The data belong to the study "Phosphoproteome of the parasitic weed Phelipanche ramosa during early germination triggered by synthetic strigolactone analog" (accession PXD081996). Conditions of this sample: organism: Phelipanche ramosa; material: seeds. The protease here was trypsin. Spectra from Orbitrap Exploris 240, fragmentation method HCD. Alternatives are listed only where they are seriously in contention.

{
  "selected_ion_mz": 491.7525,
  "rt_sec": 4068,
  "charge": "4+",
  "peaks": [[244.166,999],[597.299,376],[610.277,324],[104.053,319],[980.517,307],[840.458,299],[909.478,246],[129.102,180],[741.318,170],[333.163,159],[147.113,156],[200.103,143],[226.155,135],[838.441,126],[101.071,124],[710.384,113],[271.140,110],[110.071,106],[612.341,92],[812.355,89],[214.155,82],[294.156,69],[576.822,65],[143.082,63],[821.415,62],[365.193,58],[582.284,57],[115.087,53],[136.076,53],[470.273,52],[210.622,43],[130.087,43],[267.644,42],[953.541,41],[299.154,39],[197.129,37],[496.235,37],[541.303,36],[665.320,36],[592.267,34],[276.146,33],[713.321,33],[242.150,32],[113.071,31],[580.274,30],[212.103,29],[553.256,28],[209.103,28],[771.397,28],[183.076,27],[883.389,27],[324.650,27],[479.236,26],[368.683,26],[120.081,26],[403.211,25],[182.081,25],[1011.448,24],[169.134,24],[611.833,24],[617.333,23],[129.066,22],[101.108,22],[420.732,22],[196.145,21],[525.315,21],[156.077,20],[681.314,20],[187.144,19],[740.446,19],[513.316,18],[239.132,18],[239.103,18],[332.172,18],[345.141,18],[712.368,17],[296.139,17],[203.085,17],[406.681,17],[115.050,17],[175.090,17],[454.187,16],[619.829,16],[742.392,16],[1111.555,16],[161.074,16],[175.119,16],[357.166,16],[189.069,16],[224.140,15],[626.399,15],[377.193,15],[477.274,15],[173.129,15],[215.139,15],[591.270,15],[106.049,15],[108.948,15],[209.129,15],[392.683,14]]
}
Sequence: GVHAMGGMAAQIPIRDDPK [confident, 99%]
PTMs: none | Calculated monoisotopic mass: 1962.9768 Da | Precursor error: +2.1 ppm | Neutral mass: 1962.981 Da | Order taken from the database: G1-H3, P13-D17
Interpreted peaks: immonium Q = 101.07, immonium K = 101.11, immonium M = 104.05, immonium H = 110.07, GG internal = 115.05, AA-CO internal = 115.09, a2 = 129.10, y1-NH3 = 130.09, AA internal = 143.08, y1 = 147.11, MG-CO internal = 161.07, AM-CO internal = 175.09, MG internal = 189.07, AQ internal = 200.10, AM internal = 203.09, HA internal = 209.10, QI-CO internal = 214.16, y2-H2O = 226.16, QI internal = 242.15, y2 = 244.17, AAQ internal = 271.14, b3-H2O = 276.15, b3 = 294.16, b4 = 365.19, b9++ = 406.68, y7++ = 420.73, y8++ = 477.27, b5 = 496.24, y9++ = 541.30, b6 = 553.26, y10++ = 576.82, a7 = 582.28, b7-H2O = 592.27, PIRDD internal = 597.30, b7 = 610.28, y11++ = 612.34, a8 = 713.32, b8 = 741.32, b9 = 812.36, y7 = 840.46, b10 = 883.39, y8 = 953.54, b11 = 1011.45